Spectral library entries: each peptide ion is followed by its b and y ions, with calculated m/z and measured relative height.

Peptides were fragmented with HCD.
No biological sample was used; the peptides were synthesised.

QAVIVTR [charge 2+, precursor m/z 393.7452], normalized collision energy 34
[175.1190,76] y1,
[200.1030,11] b2,
[244.6632,2] y4(2+),
[276.1666,30] y2,
[299.1714,5] b3,
[375.2350,90] y3,
[488.3191,100] y4,
[511.3239,6] b5,
[587.3875,82] y5,
[612.3715,2] b6,
[658.4246,21] y6

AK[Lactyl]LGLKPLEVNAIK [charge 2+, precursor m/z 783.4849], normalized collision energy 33
[147.1128,43] y1,
[260.1969,22] y2,
[272.1605,94] b2,
[331.2340,12] y3,
[385.2445,28] b3,
[442.2660,36] b4,
[445.2769,17] y4,
[511.8159,8] b9(2+),
[544.3453,17] y5,
[555.3501,24] b5,
[561.3501,7] b10(2+),
[618.3715,13] b11(2+),
[647.9083,19] y12(2+),
[653.8901,9] b12(2+),
[673.3879,9] y6,
[683.4450,6] b6,
[747.9663,9] y13(2+),
[786.4720,5] y7,
[883.5247,100] y8,
[1011.6197,32] y9,
[1022.6245,21] b9,
[1121.6929,19] b10,
[1124.7037,11] y10,
[1181.7252,43] y11,
[1235.7358,8] b11,
[1294.8093,30] y12,
[1306.7729,20] b12,
[1419.8569,5] b13

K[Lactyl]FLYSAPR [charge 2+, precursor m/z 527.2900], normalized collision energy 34
[175.1190,26] y1,
[272.1717,13] y2,
[343.2088,7] y3,
[348.1918,23] b2,
[430.2408,40] y4,
[461.2758,19] b3,
[593.3042,65] y5,
[706.3882,100] y6,
[853.4567,44] y7

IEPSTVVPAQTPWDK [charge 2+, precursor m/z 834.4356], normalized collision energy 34
[147.1128,14] y1,
[243.1339,13] b2,
[521.2719,4] y9(2+),
[545.2719,33] y4,
[646.3195,6] y5,
[726.4033,5] b7,
[774.3781,6] y6,
[845.4152,4] y7,
[942.4680,100] y8,
[1041.5364,26] y9,
[1140.6047,5] y10,
[1241.6525,7] y11,
[1425.7373,9] y13

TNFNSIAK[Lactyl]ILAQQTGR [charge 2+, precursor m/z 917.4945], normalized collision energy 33
[175.1190,13] y1,
[216.0979,34] b2,
[232.1404,8] y2,
[333.1881,8] y3,
[363.1663,11] b3,
[461.2467,9] y4,
[477.2092,5] b4,
[564.2413,8] b5,
[589.3052,21] y5,
[660.3423,47] y6,
[677.3253,3] b6,
[748.3624,4] b7,
[773.4265,61] y7,
[886.5105,44] y8,
[948.4785,3] b8,
[1086.6266,41] y9,
[1157.6637,100] y10,
[1270.7478,21] y11,
[1357.7798,24] y12,
[1471.8228,17] y13,
[1618.8911,3] y14